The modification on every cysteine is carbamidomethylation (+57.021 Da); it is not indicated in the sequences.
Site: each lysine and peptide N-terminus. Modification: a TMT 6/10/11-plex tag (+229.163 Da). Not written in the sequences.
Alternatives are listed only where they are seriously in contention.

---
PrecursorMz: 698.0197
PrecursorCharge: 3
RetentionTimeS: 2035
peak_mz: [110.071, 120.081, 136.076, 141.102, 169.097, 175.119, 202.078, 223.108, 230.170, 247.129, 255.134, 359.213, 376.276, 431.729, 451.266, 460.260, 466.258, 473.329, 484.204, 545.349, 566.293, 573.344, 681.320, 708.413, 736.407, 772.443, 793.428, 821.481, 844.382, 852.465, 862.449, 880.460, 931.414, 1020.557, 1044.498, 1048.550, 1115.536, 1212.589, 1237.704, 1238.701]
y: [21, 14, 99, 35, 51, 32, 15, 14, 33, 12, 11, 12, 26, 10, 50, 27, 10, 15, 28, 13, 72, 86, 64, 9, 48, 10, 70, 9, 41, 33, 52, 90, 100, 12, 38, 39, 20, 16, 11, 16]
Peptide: ETLYGSPAISYN(deam)DYLR (favoured); alternatively ETIYGSPAISYN(deam)DYLR (outside chance)
These differ only by I and L, which have the same mass.
Ions assigned, taking the likeliest candidate:
| m/z | ion |
|---|---|
| 136.076 | imm. Y |
| 141.102 | internal PA-CO |
| 169.097 | internal PA |
| 175.119 | y(1) |
| 230.170 | intact tag |
| 359.213 | b(1) |
| 451.266 | y(3) |
| 460.260 | b(2) |
| 545.349 | a(3) |
| 566.293 | y(4) |
| 573.344 | b(3) |
| 681.320 | y(5) |
| 708.413 | a(4) |
| 736.407 | b(4) |
| 793.428 | b(5) |
| 844.382 | y(6) |
| 852.465 | a(6) |
| 862.449 | b(6)-H2O |
| 880.460 | b(6) |
| 931.414 | y(7) |
| 1020.557 | a(8) |
| 1044.498 | y(8) |
| 1048.550 | b(8) |
| 1115.536 | y(9) |
| 1212.589 | y(10) |

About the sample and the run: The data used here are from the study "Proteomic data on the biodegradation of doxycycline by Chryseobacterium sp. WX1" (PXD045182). The sample analysed here came from Chryseobacterium sp. P567. Recorded for this sample: strain: WX1; material: cells; time: 24 h; medium: doxycycline degradation medium. The proteins had been digested by trypsin. Which instrument and fragmentation? Orbitrap Exploris 480 and HCD.